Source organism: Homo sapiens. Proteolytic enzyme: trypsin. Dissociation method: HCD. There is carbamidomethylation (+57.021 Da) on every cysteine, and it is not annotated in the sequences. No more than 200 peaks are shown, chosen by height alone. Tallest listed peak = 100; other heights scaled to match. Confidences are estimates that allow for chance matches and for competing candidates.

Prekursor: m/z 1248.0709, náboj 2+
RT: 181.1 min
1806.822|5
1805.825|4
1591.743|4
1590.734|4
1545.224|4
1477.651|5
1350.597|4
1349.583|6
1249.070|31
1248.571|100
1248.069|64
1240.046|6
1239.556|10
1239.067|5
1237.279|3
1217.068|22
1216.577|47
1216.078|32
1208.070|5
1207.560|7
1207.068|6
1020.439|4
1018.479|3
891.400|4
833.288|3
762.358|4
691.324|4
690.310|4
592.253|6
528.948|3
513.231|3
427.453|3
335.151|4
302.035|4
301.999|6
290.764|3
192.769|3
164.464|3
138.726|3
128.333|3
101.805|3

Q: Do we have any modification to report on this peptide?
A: Yes. What should be reported: oxidation on M2.

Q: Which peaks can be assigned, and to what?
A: y2 = 335.15; b5-CH4SO = 513.23; y4 = 592.25; b6 = 690.31; y5 = 691.32; y6 = 762.36; y7 = 891.40; b9 = 1018.48; y8 = 1020.44; precursor-CH4SO^2 = 1216.08; precursor-CH4SO^2 iso1 = 1216.58; precursor-CH4SO^2 iso2 = 1217.07; precursor-H2O^2 = 1239.07; precursor-NH3^2 = 1239.56; precursor^2 = 1248.07; precursor^2 iso1 = 1248.57; precursor^2 iso2 = 1249.07; y11 = 1349.58; y11 iso1 = 1350.60; y12 = 1477.65; y13 = 1590.73; y13 iso1 = 1591.74; y15 = 1805.83; y15 iso1 = 1806.82

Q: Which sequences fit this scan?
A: KM[+15.9949]DADLSQLQTEVEEAVQECR
How sure: 0.99

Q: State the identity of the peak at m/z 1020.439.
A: The peak at m/z 1020.439 comes from y8, that is, the last 8 residues (EEAVQECR), charge 1+.

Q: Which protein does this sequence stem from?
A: Myosin-7 (MYH7, P12883), residues 1729 to 1749.

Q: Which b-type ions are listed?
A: b6 and b9.